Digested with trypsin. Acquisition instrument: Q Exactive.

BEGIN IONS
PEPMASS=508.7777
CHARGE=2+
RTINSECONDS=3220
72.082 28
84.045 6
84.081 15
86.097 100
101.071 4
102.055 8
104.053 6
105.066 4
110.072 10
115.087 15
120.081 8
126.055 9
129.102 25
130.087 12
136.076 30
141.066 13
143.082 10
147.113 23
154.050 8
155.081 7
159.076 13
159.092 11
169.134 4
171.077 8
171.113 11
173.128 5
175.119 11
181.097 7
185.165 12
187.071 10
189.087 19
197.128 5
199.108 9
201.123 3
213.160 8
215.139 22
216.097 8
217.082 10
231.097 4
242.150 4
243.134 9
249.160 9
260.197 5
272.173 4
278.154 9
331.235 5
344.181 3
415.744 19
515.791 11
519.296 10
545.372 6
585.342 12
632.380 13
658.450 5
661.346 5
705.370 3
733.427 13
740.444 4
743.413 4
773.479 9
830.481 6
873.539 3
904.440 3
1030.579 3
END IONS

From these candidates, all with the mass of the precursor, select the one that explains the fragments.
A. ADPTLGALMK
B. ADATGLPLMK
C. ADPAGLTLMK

It's A: ADPTLGALMK.

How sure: 99%
Ions assigned:
* 84.081 = imm(K-17)
* 86.097 = imm(L/I)
* 104.053 = imm(M)
* 129.102 = y(1)-18
* 130.087 = y(1)-17
* 147.113 = y(1)
* 159.076 = a(2)
* 187.071 = b(2)
* 242.150 = int LGA
* 278.154 = y(2)
* 415.744 = y(8)(2+)
* 519.296 = y(5)
* 632.380 = y(6)
* 733.427 = y(7)
* 830.481 = y(8)